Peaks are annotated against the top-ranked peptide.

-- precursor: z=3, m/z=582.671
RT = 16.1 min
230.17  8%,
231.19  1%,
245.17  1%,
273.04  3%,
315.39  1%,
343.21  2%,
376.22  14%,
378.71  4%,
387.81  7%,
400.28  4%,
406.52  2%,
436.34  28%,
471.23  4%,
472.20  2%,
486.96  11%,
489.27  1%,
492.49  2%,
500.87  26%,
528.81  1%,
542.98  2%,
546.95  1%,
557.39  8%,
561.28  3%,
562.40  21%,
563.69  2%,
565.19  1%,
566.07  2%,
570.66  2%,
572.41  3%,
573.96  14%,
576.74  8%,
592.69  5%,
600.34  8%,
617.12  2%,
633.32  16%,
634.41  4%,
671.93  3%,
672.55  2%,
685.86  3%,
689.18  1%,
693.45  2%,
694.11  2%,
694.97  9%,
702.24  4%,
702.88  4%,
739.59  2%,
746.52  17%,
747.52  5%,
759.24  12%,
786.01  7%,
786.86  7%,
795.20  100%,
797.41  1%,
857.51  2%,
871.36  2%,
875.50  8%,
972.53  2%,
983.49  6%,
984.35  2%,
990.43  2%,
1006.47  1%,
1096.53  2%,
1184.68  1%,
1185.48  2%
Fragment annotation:
376.22 y1
562.40 y2
633.32 y3
746.52 y4
875.50 y5
990.43 y6
573.96 y7++
702.24 y9++
343.21 b1
471.23 b2
600.34 b3
378.71 b4++
436.34 b5++
500.87 b6++
557.39 b7++
1184.68 b8
685.86 b9++
486.96 y6-H2O++
693.45 y9-H2O++
983.49 b6-NH3
572.41 a3
576.74 precursor-H2O+++
634.41 y3 isotope
747.52 y4 isotope
984.35 b6-NH3 isotope
Proposed peptide: [+229.1629]-IQERDELAWK[+229.1629], 99%
Modified residues: a TMT 6/10/11-plex tag on the N-terminus and a TMT 6/10/11-plex tag on K10; Molecular formula: C73[13C]8H130N18[15N]2O22; Bonds covered: 9 of 9; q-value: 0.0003; From protein: Alpha-2-macroglobulin receptor-associated protein (LRPAP1, P30533); Residues the ladder does not order: none

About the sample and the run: The material is from Homo sapiens. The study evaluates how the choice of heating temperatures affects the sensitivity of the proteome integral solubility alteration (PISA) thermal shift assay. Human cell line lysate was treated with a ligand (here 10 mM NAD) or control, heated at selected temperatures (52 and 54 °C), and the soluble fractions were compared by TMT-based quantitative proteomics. Sample conditions: material: cell line lysate. Digestion of the proteins employed trypsin. Fragmentation by CID; spectra measured on Orbitrap Fusion. Fragments were measured at unit resolution, so match them within 0.5 m/z.